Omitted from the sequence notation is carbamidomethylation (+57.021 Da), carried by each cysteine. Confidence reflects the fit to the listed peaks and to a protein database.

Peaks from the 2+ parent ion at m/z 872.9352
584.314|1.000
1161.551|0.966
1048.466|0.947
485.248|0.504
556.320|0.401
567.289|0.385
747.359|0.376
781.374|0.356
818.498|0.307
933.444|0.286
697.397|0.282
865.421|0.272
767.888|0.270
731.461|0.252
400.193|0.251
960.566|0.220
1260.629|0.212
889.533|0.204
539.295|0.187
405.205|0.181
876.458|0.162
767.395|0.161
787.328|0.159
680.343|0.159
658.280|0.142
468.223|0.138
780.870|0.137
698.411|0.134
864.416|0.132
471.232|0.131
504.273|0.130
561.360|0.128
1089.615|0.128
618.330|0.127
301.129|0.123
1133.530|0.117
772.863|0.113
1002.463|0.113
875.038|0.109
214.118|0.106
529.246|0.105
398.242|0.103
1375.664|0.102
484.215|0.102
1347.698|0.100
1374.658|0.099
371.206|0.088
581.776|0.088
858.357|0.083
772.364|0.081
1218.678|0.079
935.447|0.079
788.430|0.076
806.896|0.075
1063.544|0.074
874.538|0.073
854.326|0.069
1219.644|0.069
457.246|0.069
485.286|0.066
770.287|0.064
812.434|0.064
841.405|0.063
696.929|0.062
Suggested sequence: AIWNVIN[+0.9840]WENVTER (secure, 99%)
Chemical formula: C79H117N21O24 | Calculated mass: 1743.8580 Da | Precursor error: -1.3 ppm | Explained intensity: 57% | Bond coverage: 9 of 13 | Organism: Homo sapiens | Neutral mass: 1743.856 Da | Order not shown by the fragments: A1-I2, E9-N10, T12-R14
What each peak is: 405.205 y3 | 504.273 y4 | 747.359 y6 | 933.444 y7 | 1048.466 y8 | 1161.551 y9 | 1260.629 y10 | 1374.658 y11 | 780.870 y12^2+ | 371.206 b3 | 485.248 b4 | 584.314 b5 | 697.397 b6 | 812.434 b7 | 772.364 y12-17^2+ | 468.223 b4-17 | 567.289 b5-17 | 556.320 a5 | 864.416 precursor-17^2+ | 214.118 internal NV | 301.129 internal WN | 400.193 internal WNV | 772.863 y12-17^2+ iso1 | 1375.664 y11 iso1

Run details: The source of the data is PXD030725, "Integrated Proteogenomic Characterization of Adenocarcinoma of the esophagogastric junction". This one is from Homo sapiens. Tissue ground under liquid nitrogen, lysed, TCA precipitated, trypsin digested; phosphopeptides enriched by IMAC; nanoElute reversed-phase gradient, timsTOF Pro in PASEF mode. Digestion enzyme: trypsin.